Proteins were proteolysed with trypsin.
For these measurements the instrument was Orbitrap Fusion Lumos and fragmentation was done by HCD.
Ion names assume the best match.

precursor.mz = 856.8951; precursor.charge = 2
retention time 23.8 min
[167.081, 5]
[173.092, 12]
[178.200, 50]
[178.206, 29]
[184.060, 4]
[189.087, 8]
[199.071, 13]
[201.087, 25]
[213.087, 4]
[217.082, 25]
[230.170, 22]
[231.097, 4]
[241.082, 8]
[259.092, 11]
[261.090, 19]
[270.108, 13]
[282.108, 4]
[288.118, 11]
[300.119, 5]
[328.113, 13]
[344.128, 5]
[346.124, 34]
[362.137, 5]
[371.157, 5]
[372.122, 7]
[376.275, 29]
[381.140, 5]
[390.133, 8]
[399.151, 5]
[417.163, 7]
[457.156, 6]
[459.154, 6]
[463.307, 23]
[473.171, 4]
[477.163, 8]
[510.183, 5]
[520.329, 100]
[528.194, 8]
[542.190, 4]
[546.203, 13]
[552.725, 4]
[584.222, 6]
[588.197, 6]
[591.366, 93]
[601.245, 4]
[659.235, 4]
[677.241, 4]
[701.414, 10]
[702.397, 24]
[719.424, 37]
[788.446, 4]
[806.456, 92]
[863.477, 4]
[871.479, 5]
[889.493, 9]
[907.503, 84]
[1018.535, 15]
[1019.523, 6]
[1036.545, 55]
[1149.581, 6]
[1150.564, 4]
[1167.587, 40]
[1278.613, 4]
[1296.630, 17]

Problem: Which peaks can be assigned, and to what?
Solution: 173.092 = a2 | 189.087 = int. TS | 199.071 = int. ES-H2O | 201.087 = b2 | 213.087 = int. ET-H2O | 217.082 = int. ES | 230.170 = tag ion | 231.097 = int. ET | 241.082 = int. EE-H2O | 259.092 = int. EE | 261.090 = int. EM | 270.108 = b3-H2O | 288.118 = b3 | 328.113 = int. ESE-H2O | 344.128 = int. MET-H2O | 346.124 = int. ESE | 362.137 = int. MET | 372.122 = int. EEM-H2O | 376.275 = y1 | 390.133 = int. EEM | 399.151 = b4-H2O | 417.163 = b4 | 463.307 = y2 | 477.163 = int. SEEM | 520.329 = y3 | 528.194 = b5-H2O | 546.203 = b5 | 591.366 = y4 | 659.235 = b6-H2O | 677.241 = b6 | 701.414 = y5-H2O | 702.397 = y5-NH3 | 719.424 = y5 | 788.446 = y6-H2O | 806.456 = y6 | 889.493 = y7-H2O | 907.503 = y7 | 1018.535 = y8-H2O | 1019.523 = y8-NH3 | 1036.545 = y8 | 1149.581 = y9-H2O | 1150.564 = y9-NH3 | 1167.587 = y9 | 1278.613 = y10-H2O | 1296.630 = y10

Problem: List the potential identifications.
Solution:
* AESEEMETSQAGSK(+229.16) - 99%

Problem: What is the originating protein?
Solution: Heat shock 70 kDa protein 4 (Hspa4, Q61316), residues 546 to 559.

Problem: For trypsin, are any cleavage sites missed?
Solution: The peptide contains none.